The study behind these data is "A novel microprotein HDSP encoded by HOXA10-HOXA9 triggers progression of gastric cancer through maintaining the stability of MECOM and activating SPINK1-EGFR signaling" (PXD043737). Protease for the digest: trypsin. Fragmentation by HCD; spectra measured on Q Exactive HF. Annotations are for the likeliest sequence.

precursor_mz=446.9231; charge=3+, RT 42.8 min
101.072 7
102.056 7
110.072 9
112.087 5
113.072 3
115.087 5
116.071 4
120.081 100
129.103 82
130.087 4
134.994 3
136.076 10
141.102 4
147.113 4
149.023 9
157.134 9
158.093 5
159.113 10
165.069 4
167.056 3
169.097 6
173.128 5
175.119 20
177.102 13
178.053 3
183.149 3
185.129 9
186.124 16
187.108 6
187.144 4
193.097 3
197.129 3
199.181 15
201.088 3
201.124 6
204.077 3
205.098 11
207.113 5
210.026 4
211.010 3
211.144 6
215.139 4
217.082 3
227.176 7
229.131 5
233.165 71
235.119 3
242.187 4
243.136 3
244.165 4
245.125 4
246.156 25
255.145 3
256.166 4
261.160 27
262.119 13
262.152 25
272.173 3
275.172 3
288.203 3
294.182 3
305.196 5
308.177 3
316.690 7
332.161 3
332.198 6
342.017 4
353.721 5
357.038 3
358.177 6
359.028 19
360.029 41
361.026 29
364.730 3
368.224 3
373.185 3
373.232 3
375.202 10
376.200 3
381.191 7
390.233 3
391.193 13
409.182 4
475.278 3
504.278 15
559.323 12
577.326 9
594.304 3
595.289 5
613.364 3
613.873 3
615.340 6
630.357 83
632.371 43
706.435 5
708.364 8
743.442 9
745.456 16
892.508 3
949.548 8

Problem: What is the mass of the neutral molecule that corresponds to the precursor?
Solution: Evaluating 3 × (m/z − 1.00728) gives 1337.747 Da.

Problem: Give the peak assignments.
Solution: 102.056 -> imm. E; 112.087 -> imm. R-NH3; 113.072 -> b3-H2O++; 120.081 -> imm. F; 158.093 -> y1-NH3+; 169.097 -> b2-NH3+; 175.119 -> y1+; 186.124 -> b2+; 245.125 -> y2-NH3+; 262.119 -> GFG internal; 262.152 -> y2+; 308.177 -> y5-NH3++; 316.690 -> y5++; 373.185 -> b4-NH3+; 373.232 -> y6++; 391.193 -> y3+; 475.278 -> y8++; 504.278 -> y4+; 577.326 -> y10++; 594.304 -> b6+; 615.340 -> y5-NH3+; 632.371 -> y5+; 745.456 -> y6+; 949.548 -> y8+

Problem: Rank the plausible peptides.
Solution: GKGFGFIKLESR - 99%

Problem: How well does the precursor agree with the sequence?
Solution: Computed m/z 446.9225, giving +1.4 ppm error.

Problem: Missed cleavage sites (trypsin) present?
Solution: Cleavage did not occur after K2 and K8; the total is 2.

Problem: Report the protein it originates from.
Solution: Splicing factor, proline- and glutamine-rich (SFPQ, P23246), residues 331 to 342.

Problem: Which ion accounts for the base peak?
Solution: m/z 120.081 is identified as imm. F, representing the immonium ion of phenylalanine.